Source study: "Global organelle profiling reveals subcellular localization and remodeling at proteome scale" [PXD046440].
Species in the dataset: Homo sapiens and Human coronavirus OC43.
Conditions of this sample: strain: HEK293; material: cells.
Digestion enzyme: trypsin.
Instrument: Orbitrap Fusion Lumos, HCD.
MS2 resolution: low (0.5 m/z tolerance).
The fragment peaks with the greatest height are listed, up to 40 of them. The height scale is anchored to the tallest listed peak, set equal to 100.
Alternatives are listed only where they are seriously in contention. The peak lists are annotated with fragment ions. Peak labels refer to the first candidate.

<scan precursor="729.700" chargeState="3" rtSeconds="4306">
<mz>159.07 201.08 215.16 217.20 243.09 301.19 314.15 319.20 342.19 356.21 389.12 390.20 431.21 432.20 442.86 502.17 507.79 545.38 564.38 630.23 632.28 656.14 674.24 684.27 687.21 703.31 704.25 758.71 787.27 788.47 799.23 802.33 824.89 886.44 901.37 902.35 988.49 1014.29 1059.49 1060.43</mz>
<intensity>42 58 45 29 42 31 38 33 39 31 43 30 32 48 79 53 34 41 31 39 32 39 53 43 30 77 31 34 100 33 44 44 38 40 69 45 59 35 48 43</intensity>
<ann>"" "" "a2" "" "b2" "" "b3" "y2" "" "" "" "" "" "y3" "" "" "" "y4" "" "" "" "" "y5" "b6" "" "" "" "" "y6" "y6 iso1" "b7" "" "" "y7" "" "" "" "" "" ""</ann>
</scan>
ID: IEAELQDIC(cam)NDVLELLD(cam)K
Probability: 65%
Competing matches: IEAELQDIC(cam)NDVLELLDK(cam) (prob. 10%); anything else (prob. 25%)